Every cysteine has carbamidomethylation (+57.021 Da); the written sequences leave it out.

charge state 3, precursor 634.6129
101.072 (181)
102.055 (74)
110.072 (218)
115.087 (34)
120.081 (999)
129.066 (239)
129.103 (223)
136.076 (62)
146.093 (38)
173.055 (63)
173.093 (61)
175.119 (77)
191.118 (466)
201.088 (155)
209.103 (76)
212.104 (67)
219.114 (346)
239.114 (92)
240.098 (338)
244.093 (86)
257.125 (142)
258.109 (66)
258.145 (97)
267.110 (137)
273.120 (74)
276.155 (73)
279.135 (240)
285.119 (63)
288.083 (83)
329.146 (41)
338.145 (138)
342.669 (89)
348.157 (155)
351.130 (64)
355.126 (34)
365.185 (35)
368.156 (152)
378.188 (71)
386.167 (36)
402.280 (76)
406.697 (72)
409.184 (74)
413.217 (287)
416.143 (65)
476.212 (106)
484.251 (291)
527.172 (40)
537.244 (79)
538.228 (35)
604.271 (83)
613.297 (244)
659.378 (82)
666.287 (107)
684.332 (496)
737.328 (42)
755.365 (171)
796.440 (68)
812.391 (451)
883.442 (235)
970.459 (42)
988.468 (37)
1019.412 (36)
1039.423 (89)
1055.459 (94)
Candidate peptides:
1. FAEQQQDGDAGAAEAHEK | 0.99
Chemical formula: C78H116N24O32
Cleavages seen: 13 of 17
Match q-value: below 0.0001
Protein match: ELK domain-containing protein (NCU04826, Q7S6K9)
Protein positions: 481-498
Species: Neurospora crassa
Precursor neutral mass: 1900.817 Da
Residues the ladder does not order: F1-A2, Q6-D7, G8-D9, E17-K18
Peak labels:
mz,ion
276.155,y(2)
413.217,y(3)
484.251,y(4)
613.297,y(5)
684.332,y(6)
342.669,y(6)^2
755.365,y(7)
378.188,y(7)^2
812.391,y(8)
406.697,y(8)^2
883.442,y(9)
1055.459,y(11)
219.114,b(2)
348.157,b(3)
476.212,b(4)
604.271,b(5)
1019.412,b(9)
129.103,y(1)-18
258.145,y(2)-18
191.118,a(2)
129.066,int(AG)
173.055,int(DG)
173.093,int(AE-28)
201.088,int(AE)
209.103,int(AH)
239.114,int(HE-28)
240.098,int(EQ-18)
244.093,int(QD)
257.125,int(QQ)
258.109,int(EQ)
267.110,int(HE)
288.083,int(DGD)
329.146,int(AEQ)
338.145,int(EAH)
368.156,int(EQQ-18)
386.167,int(EQQ)
409.184,int(AEAH)
416.143,int(QDGD)
101.072,Imm-Q
102.055,Imm-E
110.072,Imm-H
120.081,Imm-F

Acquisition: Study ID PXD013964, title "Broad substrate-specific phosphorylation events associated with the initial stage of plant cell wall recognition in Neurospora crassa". Organism: Neurospora crassa. Experimental condition: strain: FGSC 2489; genotype: wild type; medium: Vogel's salts, pre-grown on 2% sucrose; treatment: cellobiose; dose: 0.5%; time: 2 minute. Protease: trypsin. Mass spectrometer: Q Exactive.